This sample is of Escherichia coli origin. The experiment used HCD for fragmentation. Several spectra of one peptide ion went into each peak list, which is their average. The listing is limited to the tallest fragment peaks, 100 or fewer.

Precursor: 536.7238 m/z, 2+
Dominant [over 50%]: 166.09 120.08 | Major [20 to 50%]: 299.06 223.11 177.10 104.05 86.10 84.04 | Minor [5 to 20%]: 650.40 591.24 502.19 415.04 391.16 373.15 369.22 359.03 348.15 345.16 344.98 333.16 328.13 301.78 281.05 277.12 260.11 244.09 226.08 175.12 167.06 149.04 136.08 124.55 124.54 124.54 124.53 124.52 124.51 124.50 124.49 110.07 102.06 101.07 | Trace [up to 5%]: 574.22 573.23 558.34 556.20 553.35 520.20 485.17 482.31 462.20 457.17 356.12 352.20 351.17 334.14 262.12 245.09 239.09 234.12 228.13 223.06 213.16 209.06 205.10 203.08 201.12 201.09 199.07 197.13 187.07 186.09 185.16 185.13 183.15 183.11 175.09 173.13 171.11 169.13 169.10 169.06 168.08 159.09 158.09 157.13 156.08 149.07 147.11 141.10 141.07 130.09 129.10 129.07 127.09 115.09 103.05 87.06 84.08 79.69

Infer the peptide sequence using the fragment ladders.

Given a precursor m/z of 536.7238 and a charge of 2+, the neutral mass equals 1071.433 Da.

y ladder from the C-terminus, baseline water + proton = 19.018:
y1 166.09: +147.07 = F
y2 223.11: +57.02 = G
y3 351.17: +128.06 = Q
Difference between MH+ and the last y ion: 721.27 = an unassigned stretch

We read the b series from the N-terminus, starting from a proton (1.007):
b2 244.09: +243.08 = a gap (could be D + Q, or E + N, or G + W, in either order)
b3 391.16: +147.07 = F
b4 520.20: +129.04 = E
b5 591.24: +71.04 = A

The complement of y 351.17 lies 131.04 from b 591.24: M

Sequence with mass gaps: (243.08 Da)FEAMQGF.

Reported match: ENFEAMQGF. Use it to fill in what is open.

The gap of 243.08 is EN, calculated 243.086.
Peptide mass: 1071.433 Da (calculated).

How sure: 99%
Marked peaks:
166.09  y1
223.11  y2
351.17  y3
244.09  b2
391.16  b3
520.20  b4
591.24  b5
205.10  y2-H2O
333.16  y3-H2O
334.14  y3-NH3
226.08  b2-H2O
373.15  b3-H2O
502.19  b4-H2O
573.23  b5-H2O
574.22  b5-NH3
102.06  a1
348.15  int. FEA
462.20  int. NFEA
84.04  Imm-E-H2O
87.06  Imm-N
101.07  Imm-Q
104.05  Imm-M
120.08  Imm-F
245.09  b2 13C